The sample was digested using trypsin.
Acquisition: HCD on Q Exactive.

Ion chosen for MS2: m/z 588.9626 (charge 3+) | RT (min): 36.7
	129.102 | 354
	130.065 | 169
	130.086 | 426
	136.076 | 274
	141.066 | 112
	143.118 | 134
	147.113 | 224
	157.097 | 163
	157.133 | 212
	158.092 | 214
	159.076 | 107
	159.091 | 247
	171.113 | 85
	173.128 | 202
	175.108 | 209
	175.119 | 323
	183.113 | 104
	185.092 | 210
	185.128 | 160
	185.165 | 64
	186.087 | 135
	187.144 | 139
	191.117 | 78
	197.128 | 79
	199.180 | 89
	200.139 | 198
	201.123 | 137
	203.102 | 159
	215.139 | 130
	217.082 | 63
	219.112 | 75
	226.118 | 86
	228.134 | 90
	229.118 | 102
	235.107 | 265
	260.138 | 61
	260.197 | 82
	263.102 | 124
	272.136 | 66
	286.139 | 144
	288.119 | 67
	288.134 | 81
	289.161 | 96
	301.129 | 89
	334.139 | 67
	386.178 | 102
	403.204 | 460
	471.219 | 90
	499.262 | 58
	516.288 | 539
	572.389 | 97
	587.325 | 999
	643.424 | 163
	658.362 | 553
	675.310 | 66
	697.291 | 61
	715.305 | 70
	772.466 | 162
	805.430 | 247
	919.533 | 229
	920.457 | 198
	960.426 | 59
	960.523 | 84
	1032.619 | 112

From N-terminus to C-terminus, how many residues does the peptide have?
A total of 16 residues.

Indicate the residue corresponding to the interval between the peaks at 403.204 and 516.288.
A difference of 113.084 is observed; it matches leucine or isoleucine (L/I), residue mass 113.084.

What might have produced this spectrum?
TTTWNAGIDFAALNNR (99%)

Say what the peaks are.
mz,ion
143.12,int GI-CO
157.13,int AL-CO
158.09,y1-NH3
159.09,W immonium
171.11,int GI
175.11,a2
175.12,y1
185.09,b2-H2O
185.13,int AL
186.09,int NA
191.12,int FA-CO
200.14,int LN-CO
201.12,int ID-CO
203.10,b2
219.11,int FA
228.13,int LN
229.12,int ID
235.11,int DF-CO
260.14,int TW-CO
263.10,int DF
272.14,y2-NH3
286.14,b3-H2O
288.13,int TW
289.16,y2
301.13,int WN
334.14,int DFA
386.18,y3-NH3
403.20,y3
499.26,y4-NH3
516.29,y4
587.33,y5
658.36,y6
675.31,b6
715.31,b7-NH3
805.43,y7
920.46,y8
Probably mixed in: TTLAESMLFEAGVIKR (3+), giving y5 572.39, y6 643.42, y7 772.47, y8 919.53, y9 1032.62